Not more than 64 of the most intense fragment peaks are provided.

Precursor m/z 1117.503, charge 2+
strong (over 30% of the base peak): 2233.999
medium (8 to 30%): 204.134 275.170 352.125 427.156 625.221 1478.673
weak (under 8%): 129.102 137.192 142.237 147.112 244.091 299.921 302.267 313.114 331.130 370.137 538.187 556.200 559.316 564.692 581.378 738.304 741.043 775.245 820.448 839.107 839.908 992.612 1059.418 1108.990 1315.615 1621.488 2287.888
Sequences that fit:
#1 GN[Ammonia-loss]GTGGESIYGTTFRDESFAGK (less likely, 35%)
Fragment matches: 129.10 y1-H2O+, 147.11 y1+, 204.13 y2+, 244.09 GGE internal, 275.17 y3+, 313.11 b4+, 352.13 b5-H2O+, 370.14 b5+, 427.16 b6+, 538.19 b7-H2O+, 556.20 b7+, 625.22 b8-H2O+, 738.30 b9-H2O+, 839.91 y15++, 1059.42 b12-H2O+, 1108.99 parent-NH3++, 1315.62 y12+, 1478.67 y13+, 2234.00 parent+

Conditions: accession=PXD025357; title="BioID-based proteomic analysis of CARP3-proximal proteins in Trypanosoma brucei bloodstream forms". The sample was sourced from Trypanosoma brucei. The sample: material: cells; time: bloodstream form. Protease for the digest: trypsin. For these measurements the instrument was Q Exactive. Processing: isotope clusters collapsed and converted to charge 1; other peaks left as measured.